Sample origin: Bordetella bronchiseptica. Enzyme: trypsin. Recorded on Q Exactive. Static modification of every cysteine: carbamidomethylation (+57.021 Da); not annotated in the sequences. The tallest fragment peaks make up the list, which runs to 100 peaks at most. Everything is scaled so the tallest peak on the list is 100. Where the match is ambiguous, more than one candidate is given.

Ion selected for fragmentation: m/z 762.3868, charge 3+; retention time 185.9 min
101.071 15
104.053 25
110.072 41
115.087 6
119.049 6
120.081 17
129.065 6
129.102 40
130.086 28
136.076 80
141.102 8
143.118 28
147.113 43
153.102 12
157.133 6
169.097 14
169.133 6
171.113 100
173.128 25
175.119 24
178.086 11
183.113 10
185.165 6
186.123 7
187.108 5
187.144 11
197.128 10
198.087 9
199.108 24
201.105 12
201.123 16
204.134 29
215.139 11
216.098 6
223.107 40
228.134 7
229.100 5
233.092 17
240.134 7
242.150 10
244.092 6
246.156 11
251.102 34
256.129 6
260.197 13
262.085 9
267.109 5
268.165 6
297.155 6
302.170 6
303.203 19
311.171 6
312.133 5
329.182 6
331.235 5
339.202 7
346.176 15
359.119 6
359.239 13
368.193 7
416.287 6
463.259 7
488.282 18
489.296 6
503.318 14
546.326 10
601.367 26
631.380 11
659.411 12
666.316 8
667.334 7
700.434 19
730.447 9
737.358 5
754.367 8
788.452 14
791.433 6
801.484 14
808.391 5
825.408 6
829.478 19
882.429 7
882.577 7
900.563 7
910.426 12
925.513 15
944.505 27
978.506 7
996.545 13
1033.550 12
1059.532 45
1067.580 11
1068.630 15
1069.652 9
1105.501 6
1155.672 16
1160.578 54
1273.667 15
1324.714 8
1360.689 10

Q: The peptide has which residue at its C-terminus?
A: K (lysine).

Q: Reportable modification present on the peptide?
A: Modified: yes (oxidation on M6).

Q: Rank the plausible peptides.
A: TPMGGM(ox)LGSLSGLAAHELGSAAIK
Reliability: high
Close rivals: TPM(ox)GGMLGSLSGLAAHELGSAAIK - very low
The fragments leave the site open.

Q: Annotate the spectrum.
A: immonium M = 104.053 | immonium H = 110.072 | y1-H2O = 129.102 | y1-NH3 = 130.086 | y1 = 147.113 | a2 = 171.113 | int(GSA-H2O) = 198.087 | b2 = 199.108 | int(GSA) = 216.098 | int(GLA) = 242.150 | y2 = 260.197 | int(GGM(ox)) = 262.085 | b3-H2O = 312.133 | int(SGLA) = 329.182 | y3 = 331.235 | y9++ = 463.259 | y5 = 489.296 | y6 = 546.326 | y7 = 659.411 | y8 = 788.452 | y17++ = 791.433 | y9 = 925.513 | y21++ = 978.506 | y10 = 996.545 | y11 = 1067.580 | b12 = 1105.501 | y14 = 1324.714

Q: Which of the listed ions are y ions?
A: y1, y2, y3, y5, y6, y7, y8, y9, y10, y11, y14, y17 and y21.

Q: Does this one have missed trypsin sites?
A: No site was missed.